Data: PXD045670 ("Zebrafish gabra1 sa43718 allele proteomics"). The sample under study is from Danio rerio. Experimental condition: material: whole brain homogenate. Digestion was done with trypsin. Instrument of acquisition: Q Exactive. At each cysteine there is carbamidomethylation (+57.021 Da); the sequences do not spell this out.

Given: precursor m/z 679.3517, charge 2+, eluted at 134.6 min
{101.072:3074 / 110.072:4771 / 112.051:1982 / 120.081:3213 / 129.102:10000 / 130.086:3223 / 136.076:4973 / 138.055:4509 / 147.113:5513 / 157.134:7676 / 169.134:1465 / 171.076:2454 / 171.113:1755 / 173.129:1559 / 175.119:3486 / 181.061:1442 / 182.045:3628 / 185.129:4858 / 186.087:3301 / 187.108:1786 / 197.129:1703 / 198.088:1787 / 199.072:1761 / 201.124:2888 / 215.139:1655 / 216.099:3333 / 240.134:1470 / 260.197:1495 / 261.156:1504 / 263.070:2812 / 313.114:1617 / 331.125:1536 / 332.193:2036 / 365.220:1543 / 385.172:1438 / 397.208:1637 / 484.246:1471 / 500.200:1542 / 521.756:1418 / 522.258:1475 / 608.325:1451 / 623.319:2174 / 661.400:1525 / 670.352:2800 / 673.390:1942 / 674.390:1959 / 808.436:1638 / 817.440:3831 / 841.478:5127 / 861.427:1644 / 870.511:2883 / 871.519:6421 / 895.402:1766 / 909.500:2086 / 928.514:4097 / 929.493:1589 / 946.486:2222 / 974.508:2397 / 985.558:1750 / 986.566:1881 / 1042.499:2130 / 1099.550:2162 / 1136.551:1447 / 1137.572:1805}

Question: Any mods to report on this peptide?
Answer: No, none.

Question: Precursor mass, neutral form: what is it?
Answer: 1356.689 Da = 2 × (m/z − 1.00728).

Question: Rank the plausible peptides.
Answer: QSDVSPDALIANK
Confidence in the match: 0.99

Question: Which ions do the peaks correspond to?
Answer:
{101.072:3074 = a1 / 110.072:4771 = none / 112.051:1982 = none / 120.081:3213 = none / 129.102:10000 = y1-18 / 130.086:3223 = y1-17 / 136.076:4973 = none / 138.055:4509 = none / 147.113:5513 = y1 / 157.134:7676 = none / 169.134:1465 = none / 171.076:2454 = none / 171.113:1755 = none / 173.129:1559 = none / 175.119:3486 = none / 181.061:1442 = none / 182.045:3628 = none / 185.129:4858 = none / 186.087:3301 = none / 187.108:1786 = none / 197.129:1703 = none / 198.088:1787 = b2-18 / 199.072:1761 = b2-17 / 201.124:2888 = none / 215.139:1655 = none / 216.099:3333 = b2 / 240.134:1470 = none / 260.197:1495 = none / 261.156:1504 = y2 / 263.070:2812 = none / 313.114:1617 = b3-18 / 331.125:1536 = b3 / 332.193:2036 = y3 / 365.220:1543 = none / 385.172:1438 = none / 397.208:1637 = internal-PDAL / 484.246:1471 = none / 500.200:1542 = b5-17 / 521.756:1418 = none / 522.258:1475 = none / 608.325:1451 = none / 623.319:2174 = none / 661.400:1525 = none / 670.352:2800 = p-18^2+ / 673.390:1942 = none / 674.390:1959 = none / 808.436:1638 = none / 817.440:3831 = none / 841.478:5127 = y8 / 861.427:1644 = none / 870.511:2883 = none / 871.519:6421 = none / 895.402:1766 = none / 909.500:2086 = none / 928.514:4097 = y9 / 929.493:1589 = none / 946.486:2222 = none / 974.508:2397 = none / 985.558:1750 = none / 986.566:1881 = none / 1042.499:2130 = none / 1099.550:2162 = none / 1136.551:1447 = none / 1137.572:1805 = none}

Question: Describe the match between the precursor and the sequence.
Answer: m/z calculated: 679.3515. Resulting error: +0.2 ppm.

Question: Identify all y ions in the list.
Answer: y1, y2, y3, y8 and y9.

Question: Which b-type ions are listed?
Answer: b2 and b3.